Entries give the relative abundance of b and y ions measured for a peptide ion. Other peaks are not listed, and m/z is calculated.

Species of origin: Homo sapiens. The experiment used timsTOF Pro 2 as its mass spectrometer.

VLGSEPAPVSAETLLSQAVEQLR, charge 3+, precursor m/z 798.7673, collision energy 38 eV
(1464.79,60) [b15]
(1351.71,417) [b14]
(1257.72,149) [y11]
(1238.63,60) [b13]
(1156.67,179) [y10]
(1137.58,458) [b12]
(1091.57,149) [y21^2]
(1043.58,244) [y9]
(1008.54,71) [b11]
(955.02,262) [y18^2]
(937.50,179) [b10]
(930.50,542) [y8]
(850.47,83) [b9]
(843.47,476) [y7]
(751.40,65) [b8]
(715.41,673) [y6]
(654.35,274) [b7]
(644.37,1000) [y5]
(583.31,173) [b6]
(545.30,274) [y4]
(486.26,375) [b5]
(465.75,310) [y8^2]
(422.24,60) [y7^2]
(416.26,345) [y3]
(357.21,208) [b4]
(270.18,185) [b3]

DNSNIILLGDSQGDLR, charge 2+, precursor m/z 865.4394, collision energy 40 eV
(1299.73,781) [y12]
(1186.64,274) [y11]
(1142.57,301) [b11]
(1073.56,466) [y10]
(960.47,794) [y9]
(883.49,137) [b8]
(847.39,959) [y8]
(790.37,370) [y7]
(770.40,548) [b7]
(675.34,151) [y6]
(657.32,425) [b6]
(588.31,329) [y5]
(544.24,1000) [b5]
(460.25,425) [y4]
(431.15,562) [b4]
(288.20,178) [y2]

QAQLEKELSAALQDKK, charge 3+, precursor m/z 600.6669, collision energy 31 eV
(973.57,118) [y9]
(860.48,141) [y8]
(773.45,118) [y7]
(736.92,259) [y13^2]
(702.41,1000) [y6]
(631.38,129) [y5]
(585.31,541) [b11^2]
(441.25,306) [b4]
(430.75,118) [y8^2]
(328.16,376) [b3]
(275.21,765) [y2]

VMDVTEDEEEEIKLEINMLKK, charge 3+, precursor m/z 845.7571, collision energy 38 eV
(1616.89,204) [y13]
(1487.85,398) [y12]
(1419.58,407) [b12]
(1358.81,398) [y11]
(1229.77,139) [y10]
(1218.60,370) [y20^2]
(1153.08,787) [y19^2]
(1116.68,398) [y9]
(1095.56,519) [y18^2]
(1046.03,648) [y17^2]
(995.51,963) [y16^2]
(988.59,398) [y8]
(930.98,1000) [y15^2]
(875.50,519) [y7]
(873.47,222) [y14^2]
(744.43,463) [y12^2]
(633.38,102) [y5]
(615.39,491) [y10^2]
(558.84,343) [y9^2]
(546.26,407) [b5]
(445.21,93) [b4]
(388.29,102) [y3]
(346.14,806) [b3]
(275.21,759) [y2]
(231.12,407) [b2]

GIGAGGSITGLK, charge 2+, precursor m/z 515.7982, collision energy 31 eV
(860.48,1000) [y10]
(803.46,555) [y9]
(732.43,890) [y8]
(714.38,387) [b9]
(675.40,254) [y7]
(618.38,266) [y6]
(613.33,225) [b8]
(531.35,324) [y5]
(500.25,58) [b7]
(418.27,399) [y4]
(356.19,150) [b5]
(317.22,145) [y3]
(260.20,295) [y2]
(228.13,382) [b3]
(171.11,462) [b2]

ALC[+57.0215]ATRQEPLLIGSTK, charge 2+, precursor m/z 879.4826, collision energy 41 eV
(1423.77,266) [b13]
(1366.75,383) [b12]
(1253.67,106) [b11]
(1140.58,223) [b10]
(1027.50,117) [b9]
(930.45,106) [b8]
(828.52,553) [y8]
(801.40,287) [b7]
(618.38,117) [y6]
(505.30,1000) [y5]
(392.21,979) [y4]
(335.19,681) [y3]
(248.16,298) [y2]

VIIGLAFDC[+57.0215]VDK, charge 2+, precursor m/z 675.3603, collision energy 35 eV
(1250.64,219) [y11]
(1137.56,310) [y10]
(1024.48,323) [y9]
(967.46,245) [y8]
(854.37,761) [y7]
(783.33,284) [y6]
(636.27,284) [y5]
(521.24,1000) [y4]
(496.35,174) [b5]
(383.27,497) [b4]
(361.21,65) [y3]
(262.14,374) [y2]
(213.16,290) [b2]

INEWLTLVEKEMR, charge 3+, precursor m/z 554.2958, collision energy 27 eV
(1304.70,549) [y10]
(1118.62,320) [y9]
(1005.54,188) [y8]
(904.49,394) [y7]
(791.41,262) [y6]
(774.40,541) [y12^2]
(717.38,426) [y11^2]
(692.34,238) [y5]
(652.86,517) [y10^2]
(563.30,115) [y4]
(559.82,385) [y9^2]
(543.26,90) [b4]
(503.27,1000) [y8^2]
(452.75,197) [y7^2]
(435.20,197) [y3]
(396.21,336) [y6^2]
(357.18,213) [b3]
(306.16,90) [y2]
(228.13,320) [b2]

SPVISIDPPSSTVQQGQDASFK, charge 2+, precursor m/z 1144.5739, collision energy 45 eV
(1691.79,617) [y16]
(1576.76,255) [y15]
(1479.71,287) [y14]
(1280.67,138) [b13]
(712.39,542) [b7]
(597.36,734) [b6]
(484.28,106) [b5]
(397.24,106) [b4]
(381.21,298) [y3]
(284.16,1000) [b3]

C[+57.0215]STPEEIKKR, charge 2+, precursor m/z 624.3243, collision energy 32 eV
(1000.58,262) [y8]
(899.53,310) [y7]
(817.34,238) [b7]
(802.48,381) [y6]
(673.44,464) [y5]
(544.39,143) [y4]
(431.31,560) [y3]
(349.12,845) [b3]
(248.07,1000) [b2]

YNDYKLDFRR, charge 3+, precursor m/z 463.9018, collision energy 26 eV
(834.49,128) [y6]
(797.38,235) [b6]
(706.40,128) [y5]
(613.82,1000) [y9^2]
(556.80,413) [y8^2]
(556.20,128) [b4]
(530.24,117) [b8^2]
(499.28,449) [y7^2]
(478.29,235) [y3]
(417.75,352) [y6^2]
(393.14,112) [b3]
(353.70,306) [y5^2]
(278.11,168) [b2]
(239.65,306) [y3^2]

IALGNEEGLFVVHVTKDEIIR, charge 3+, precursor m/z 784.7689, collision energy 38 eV
(1455.83,133) [y12]
(1308.76,120) [y11]
(1242.67,253) [b12]
(1209.69,337) [y10]
(1120.11,313) [y20^2]
(1110.63,699) [y9]
(1089.59,120) [b20^2]
(1084.59,349) [y19^2]
(1028.05,1000) [y18^2]
(999.54,349) [y17^2]
(973.57,554) [y8]
(942.51,301) [y16^2]
(897.47,289) [b9]
(877.99,819) [y15^2]
(874.50,530) [y7]
(813.47,614) [y14^2]
(784.96,458) [y13^2]
(784.38,301) [b8]
(773.45,434) [y6]
(728.42,542) [y12^2]
(727.36,735) [b7]
(654.89,614) [y11^2]
(645.36,337) [y5]
(605.35,964) [y10^2]
(598.32,542) [b6]
(555.82,277) [y9^2]
(530.33,518) [y4]
(487.29,289) [y8^2]
(469.28,133) [b5]
(437.75,650) [y7^2]
(387.23,747) [y6^2]
(288.20,337) [y2]

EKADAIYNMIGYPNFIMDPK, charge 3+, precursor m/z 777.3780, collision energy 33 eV
(1369.65,207) [b12]
(1294.65,195) [y11]
(1206.58,230) [b11]
(1181.57,299) [y10]
(1149.56,144) [b10]
(1124.54,69) [y9]
(1036.48,259) [b9]
(961.48,385) [y8]
(908.44,75) [y15^2]
(905.44,138) [b8]
(864.43,149) [y7]
(864.41,362) [b15^2]
(851.90,126) [y14^2]
(791.39,126) [b7]
(750.39,144) [y6]
(685.33,57) [b12^2]
(647.83,316) [y11^2]
(628.33,575) [b6]
(603.79,368) [b11^2]
(603.32,305) [y5]
(562.78,126) [y9^2]
(518.74,379) [b9^2]
(515.25,161) [b5]
(490.23,144) [y4]
(481.24,1000) [y8^2]
(453.22,264) [b8^2]
(359.19,293) [y3]
(302.16,57) [y5^2]
(244.17,396) [y2]

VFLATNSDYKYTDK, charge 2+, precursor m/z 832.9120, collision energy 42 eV
(1418.68,774) [y12]
(1305.60,693) [y11]
(1234.56,436) [y10]
(1133.51,1000) [y9]
(932.44,613) [y7]
(817.41,274) [y6]
(654.35,968) [y5]
(526.25,161) [y4]
(363.19,339) [y3]
(360.23,548) [b3]
(247.14,371) [b2]